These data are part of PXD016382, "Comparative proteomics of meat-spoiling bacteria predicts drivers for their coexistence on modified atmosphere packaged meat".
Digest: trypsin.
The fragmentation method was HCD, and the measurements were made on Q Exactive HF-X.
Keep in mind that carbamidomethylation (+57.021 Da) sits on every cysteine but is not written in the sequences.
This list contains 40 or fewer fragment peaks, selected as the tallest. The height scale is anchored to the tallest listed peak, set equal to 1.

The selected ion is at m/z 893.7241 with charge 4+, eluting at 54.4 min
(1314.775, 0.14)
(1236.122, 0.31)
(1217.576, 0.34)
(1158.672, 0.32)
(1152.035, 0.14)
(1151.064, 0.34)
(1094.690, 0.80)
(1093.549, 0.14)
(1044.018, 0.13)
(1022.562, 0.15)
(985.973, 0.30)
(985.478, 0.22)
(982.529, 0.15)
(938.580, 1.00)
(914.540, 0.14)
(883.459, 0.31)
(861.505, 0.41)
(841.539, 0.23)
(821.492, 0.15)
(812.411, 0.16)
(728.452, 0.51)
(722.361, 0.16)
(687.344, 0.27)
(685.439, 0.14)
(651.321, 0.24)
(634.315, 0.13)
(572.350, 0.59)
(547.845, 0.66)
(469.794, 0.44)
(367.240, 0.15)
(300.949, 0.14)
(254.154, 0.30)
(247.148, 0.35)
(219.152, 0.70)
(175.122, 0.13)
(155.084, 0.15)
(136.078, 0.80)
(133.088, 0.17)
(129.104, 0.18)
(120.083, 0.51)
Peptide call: VFSSSPAHFGAEPNTNTSVVDLGYPGVLPTLNKR (60%)
Precursor neutral mass: 3570.867 Da
Matched peaks: 1094.690: y10+, 136.078: imm(Y), 219.152: a2+, 547.845: y10++, 120.083: imm(F), 728.452: y6+, 247.148: b2+, 1217.576: b12+, 254.154: int(PGV), 841.539: y7+, 367.240: int(PGVL), 155.084: int(PG), 914.540: y17++, 1314.775: y12+, 175.122: y1+